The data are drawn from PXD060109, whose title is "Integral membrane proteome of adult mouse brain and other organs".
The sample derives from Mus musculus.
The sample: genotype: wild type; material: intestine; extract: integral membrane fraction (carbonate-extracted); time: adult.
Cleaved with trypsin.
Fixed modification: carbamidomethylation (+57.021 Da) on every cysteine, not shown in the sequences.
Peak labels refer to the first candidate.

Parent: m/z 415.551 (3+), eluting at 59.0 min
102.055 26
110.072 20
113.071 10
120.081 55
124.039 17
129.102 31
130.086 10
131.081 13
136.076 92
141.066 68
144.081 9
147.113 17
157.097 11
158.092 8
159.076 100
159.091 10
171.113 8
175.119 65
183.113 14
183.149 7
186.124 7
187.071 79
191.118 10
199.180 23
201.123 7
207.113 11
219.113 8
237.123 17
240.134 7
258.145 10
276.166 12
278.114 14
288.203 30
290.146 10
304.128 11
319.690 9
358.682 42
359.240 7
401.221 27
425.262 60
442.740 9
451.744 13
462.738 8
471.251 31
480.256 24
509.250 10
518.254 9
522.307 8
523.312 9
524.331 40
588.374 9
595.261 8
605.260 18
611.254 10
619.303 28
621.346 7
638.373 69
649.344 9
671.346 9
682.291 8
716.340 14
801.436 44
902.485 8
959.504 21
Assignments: 175.119 = y1, 288.203 = y2, 425.262 = y3, 524.331 = y4, 638.373 = y5, 319.690 = y5²⁺, 801.436 = y6, 401.221 = y6²⁺, 902.485 = y7, 451.744 = y7²⁺, 959.504 = y8, 480.256 = y8²⁺, 187.071 = b2, 158.092 = y1-NH3, 621.346 = y5-NH3, 442.740 = y7-H2O²⁺, 471.251 = y8-H2O²⁺, 159.076 = a2, 258.145 = a3, 129.102 = internal-VG-CO, 157.097 = internal-VG, 278.114 = internal-YN, 102.055 = immonium E, 110.072 = immonium H, 136.076 = immonium Y
Proposed peptide: GEVGTYNVHLR [99%]
Modified residues: none
Molecular formula: C54H85N17O17
Calculated mass: 1243.6309 Da
Bonds covered: 9 of 10
Protein match: Integrin beta-4 (Itgb4, A2A863)
Organism: Mus musculus
Stretches of unproven order: G1-E2